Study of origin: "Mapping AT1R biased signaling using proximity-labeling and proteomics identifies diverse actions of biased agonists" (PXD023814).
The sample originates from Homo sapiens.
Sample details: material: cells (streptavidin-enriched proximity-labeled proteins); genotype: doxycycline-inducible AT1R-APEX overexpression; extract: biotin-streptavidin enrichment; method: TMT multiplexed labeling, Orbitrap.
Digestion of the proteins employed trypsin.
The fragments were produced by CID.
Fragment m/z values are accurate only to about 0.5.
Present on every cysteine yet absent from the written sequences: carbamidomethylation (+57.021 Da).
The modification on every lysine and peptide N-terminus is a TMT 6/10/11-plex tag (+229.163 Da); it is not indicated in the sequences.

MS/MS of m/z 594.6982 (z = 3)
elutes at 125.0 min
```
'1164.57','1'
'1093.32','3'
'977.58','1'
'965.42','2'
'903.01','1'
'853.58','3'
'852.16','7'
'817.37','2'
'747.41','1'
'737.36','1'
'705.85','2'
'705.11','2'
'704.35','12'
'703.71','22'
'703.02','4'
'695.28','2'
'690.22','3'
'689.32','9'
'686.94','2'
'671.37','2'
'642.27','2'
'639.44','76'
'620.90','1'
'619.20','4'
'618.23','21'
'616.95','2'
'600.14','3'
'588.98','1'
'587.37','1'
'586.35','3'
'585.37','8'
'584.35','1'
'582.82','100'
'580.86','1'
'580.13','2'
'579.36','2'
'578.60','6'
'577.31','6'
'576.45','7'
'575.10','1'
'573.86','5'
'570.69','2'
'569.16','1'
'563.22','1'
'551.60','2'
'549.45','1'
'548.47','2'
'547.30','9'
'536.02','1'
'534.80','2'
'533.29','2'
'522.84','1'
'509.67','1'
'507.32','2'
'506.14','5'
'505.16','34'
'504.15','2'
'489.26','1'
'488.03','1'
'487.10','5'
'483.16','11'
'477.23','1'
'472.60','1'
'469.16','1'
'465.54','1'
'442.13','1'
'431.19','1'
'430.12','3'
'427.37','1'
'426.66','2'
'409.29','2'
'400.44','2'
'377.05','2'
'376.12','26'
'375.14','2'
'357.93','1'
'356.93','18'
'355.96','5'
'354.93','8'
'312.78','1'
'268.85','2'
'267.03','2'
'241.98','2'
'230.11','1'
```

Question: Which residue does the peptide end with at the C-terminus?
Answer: K, that is, lysine.

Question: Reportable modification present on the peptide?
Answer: No, none to report.

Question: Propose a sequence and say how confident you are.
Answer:
- SLPPLDLQALEK (near certain)

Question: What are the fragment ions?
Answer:
b9 2+	582.82
b10 2+	639.44
y2	505.16
y1	376.12
b11 2+	703.71
y3	618.23
b7 2+	483.16
b8 2+	547.30
y4	689.32
y2-H2O	487.10
y2 M+1	506.14
b9-H2O 2+	573.86
b2	430.12
y4 M+1	690.22
b6 2+	426.66
y1 M+1	377.05
y2-H2O M+1	488.03
b2 M+1	431.19

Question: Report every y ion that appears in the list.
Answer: y1, y2, y3 and y4.

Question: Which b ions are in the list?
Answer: b2, b6, b7, b8, b9, b10 and b11.

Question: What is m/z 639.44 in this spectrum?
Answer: Ion b10 2+ is the peak at m/z 639.44: the first 10 residues (SLPPLDLQAL), charge 2+.

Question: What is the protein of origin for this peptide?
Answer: Pyruvate carboxylase, mitochondrial (PC, P11498), residues 981 to 992.